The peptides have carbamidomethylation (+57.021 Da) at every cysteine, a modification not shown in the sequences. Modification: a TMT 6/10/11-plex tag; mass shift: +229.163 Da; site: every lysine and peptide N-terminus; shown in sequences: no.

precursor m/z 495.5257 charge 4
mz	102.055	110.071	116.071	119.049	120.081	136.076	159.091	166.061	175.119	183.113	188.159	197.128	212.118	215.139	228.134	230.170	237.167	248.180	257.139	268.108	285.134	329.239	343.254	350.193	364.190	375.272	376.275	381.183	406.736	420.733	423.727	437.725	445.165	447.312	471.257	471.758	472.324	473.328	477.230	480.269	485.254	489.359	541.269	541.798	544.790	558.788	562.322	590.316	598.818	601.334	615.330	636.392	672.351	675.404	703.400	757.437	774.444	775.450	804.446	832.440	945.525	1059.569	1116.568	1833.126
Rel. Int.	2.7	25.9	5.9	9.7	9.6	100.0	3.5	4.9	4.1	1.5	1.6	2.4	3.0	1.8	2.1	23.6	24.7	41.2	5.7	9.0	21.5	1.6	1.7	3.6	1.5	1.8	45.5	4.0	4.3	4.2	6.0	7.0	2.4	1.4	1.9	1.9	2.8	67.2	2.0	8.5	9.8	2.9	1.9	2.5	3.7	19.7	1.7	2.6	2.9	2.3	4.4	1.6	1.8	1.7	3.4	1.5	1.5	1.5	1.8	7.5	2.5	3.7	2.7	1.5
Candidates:
1) FHCSLLELNYPK - 0.99
Modifications: only the fixed ones
Chemical formula: C86[13C]8H145N19[15N]2O23S
Precursor mass error: -0.8 ppm
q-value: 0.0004
Protein's organism: Mus musculus
Residues whose order the peaks leave open: F1-S4, L6-E7
Assigned peaks:
376.275,y1
473.328,y2
237.167,y2^2+
636.392,y3
381.183,b4^2+
437.725,b5^2+
1116.568,b7
558.788,b7^2+
615.330,b8^2+
672.351,b9^2+
228.134,int(LN)
102.055,Imm-E
110.071,Imm-H
120.081,Imm-F
136.076,Imm-Y
230.170,tag ion

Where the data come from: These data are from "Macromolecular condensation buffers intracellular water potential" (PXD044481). Origin (species): Mus musculus. Experimental condition: material: primary lung fibroblasts; tmt channels: control, hypoosmotic, hyperosmotic, low temperature, high temperature (duplicates) mixed in one run. Enzyme used for proteolysis: trypsin. Precursors were fragmented using HCD; instrument: Q Exactive.